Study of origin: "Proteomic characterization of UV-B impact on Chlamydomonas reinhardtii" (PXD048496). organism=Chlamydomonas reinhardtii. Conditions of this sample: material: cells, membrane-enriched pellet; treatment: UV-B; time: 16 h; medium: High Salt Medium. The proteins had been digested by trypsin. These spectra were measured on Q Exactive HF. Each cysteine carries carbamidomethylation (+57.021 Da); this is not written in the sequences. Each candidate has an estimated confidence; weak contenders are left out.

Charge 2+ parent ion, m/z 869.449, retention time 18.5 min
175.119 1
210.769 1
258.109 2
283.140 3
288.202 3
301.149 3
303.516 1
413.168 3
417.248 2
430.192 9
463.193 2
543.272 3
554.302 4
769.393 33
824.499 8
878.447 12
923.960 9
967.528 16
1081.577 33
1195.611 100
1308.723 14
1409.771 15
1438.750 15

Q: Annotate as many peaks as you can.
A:
- 175.12: y_1 +R
- 288.20: y_2 +L
- 417.25: y_3 +E
- 554.30: y_4 +H
- 769.39: y_6 +SQ
- 967.53: y_8 +VV
- 1081.58: y_9 +N
- 1195.61: y_10 +N
- 1308.72: y_11 +I
- 301.15: b_3 +ATQ
- 430.19: b_4 +E
- 543.27: b_5 +I
- 283.14: b_3-18
- 413.17: b_4-17
- 258.11: internal-QE

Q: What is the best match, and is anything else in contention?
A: ATQEINNVVSQHELR
ID confidence: high

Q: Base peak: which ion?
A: You are looking at y_10 at m/z 1195.611, which corresponds to the last 10 residues (NNVVSQHELR), charge 1+.

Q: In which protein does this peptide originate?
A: ATP synthase subunit b, chloroplastic (atpF, Q8HTL5), residues 99 to 113.